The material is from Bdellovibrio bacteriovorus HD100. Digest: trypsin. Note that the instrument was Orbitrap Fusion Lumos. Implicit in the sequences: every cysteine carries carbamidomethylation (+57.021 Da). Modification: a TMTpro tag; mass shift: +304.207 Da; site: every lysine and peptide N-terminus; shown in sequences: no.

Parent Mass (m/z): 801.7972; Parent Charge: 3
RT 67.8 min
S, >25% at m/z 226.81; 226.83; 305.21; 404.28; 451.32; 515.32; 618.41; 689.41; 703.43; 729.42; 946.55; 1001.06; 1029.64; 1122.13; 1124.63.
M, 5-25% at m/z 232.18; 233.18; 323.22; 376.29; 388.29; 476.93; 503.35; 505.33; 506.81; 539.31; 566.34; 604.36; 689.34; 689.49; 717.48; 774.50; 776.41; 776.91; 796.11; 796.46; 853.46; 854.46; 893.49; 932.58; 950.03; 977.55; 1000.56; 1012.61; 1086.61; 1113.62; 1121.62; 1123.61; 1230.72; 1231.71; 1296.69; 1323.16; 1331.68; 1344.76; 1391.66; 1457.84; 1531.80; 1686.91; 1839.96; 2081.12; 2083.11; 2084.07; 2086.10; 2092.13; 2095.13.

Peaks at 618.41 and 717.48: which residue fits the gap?
The observed gap, 99.07, agrees with the residue mass of valine (V), 99.07.

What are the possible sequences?
VTLVNDINSNPPLRDK
Confidence: 0.99

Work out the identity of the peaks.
{"whole tag": 305.21, "a1": 376.29, "b1": 404.28, "y1": 451.32, "b2": 505.33, "y6-NH3++": 506.81, "y6++": 515.32, "y2": 566.34, "b3": 618.41, "a4": 689.49, "b4": 717.48, "y10++": 729.42, "y13++": 893.49, "y5": 932.58, "b6": 946.55, "y14++": 950.03, "y15++": 1000.56, "y15++ isotope": 1001.06, "y6-NH3": 1012.61, "y6": 1029.64, "y8": 1230.72, "y9": 1344.76, "y10": 1457.84, "y12": 1686.91}

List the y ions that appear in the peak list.
y1, y2, y5, y6, y8, y9, y10, y12, y13, y14 and y15.

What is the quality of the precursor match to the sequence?
The theoretical value, m/z 801.7999, yields a relative error of -3.4 ppm.